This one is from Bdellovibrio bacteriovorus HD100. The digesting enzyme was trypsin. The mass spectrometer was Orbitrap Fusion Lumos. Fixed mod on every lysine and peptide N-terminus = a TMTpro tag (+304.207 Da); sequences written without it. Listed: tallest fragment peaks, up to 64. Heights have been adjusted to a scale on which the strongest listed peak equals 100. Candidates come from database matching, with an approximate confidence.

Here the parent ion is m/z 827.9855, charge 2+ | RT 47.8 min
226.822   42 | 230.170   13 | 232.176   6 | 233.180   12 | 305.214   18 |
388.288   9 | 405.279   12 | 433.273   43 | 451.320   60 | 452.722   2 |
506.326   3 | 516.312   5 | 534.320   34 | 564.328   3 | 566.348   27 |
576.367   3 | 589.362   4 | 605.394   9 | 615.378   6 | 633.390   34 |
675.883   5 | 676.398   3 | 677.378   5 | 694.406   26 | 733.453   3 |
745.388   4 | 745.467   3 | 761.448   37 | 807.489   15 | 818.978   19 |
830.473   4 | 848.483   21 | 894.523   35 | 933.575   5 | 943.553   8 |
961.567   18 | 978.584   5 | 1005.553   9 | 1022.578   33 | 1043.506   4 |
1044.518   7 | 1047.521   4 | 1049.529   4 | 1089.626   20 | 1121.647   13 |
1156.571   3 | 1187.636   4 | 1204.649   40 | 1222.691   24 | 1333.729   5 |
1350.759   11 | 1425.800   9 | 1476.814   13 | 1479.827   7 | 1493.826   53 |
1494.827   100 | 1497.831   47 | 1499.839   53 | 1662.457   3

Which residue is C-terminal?
K = lysine.

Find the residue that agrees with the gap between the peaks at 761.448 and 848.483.
It works out to 87.035, which fits serine (S) (residue mass 87.032).

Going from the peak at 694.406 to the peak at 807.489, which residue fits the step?
Observed difference: 113.083. Matching residue: leucine or isoleucine (L/I). Residue mass: 113.084.

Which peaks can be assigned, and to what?
451.320 → y1
566.348 → y2
694.406 → y3
807.489 → y4
894.523 → y5
1022.578 → y6
1121.647 → y7
1222.691 → y8
433.273 → b1
534.320 → b2
633.390 → b3
761.448 → b4
848.483 → b5
961.567 → b6
1089.626 → b7
1204.649 → b8
676.398 → y3-H2O
677.378 → y3-NH3
1005.553 → y6-NH3
516.312 → b2-H2O
615.378 → b3-H2O
830.473 → b5-H2O
943.553 → b6-H2O
405.279 → a1
506.326 → a2
605.394 → a3
733.453 → a4
933.575 → a6
818.978 → precursor-H2O++
305.214 → tag ion

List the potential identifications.
QTVQSLQDK
Estimated confidence: 99%
Not ruled out: none

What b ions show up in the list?
b1, b2, b3, b4, b5, b6, b7 and b8.

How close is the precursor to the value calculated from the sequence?
The error is +1.1 ppm, given a calculated m/z of 827.9846.

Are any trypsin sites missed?
No missed sites.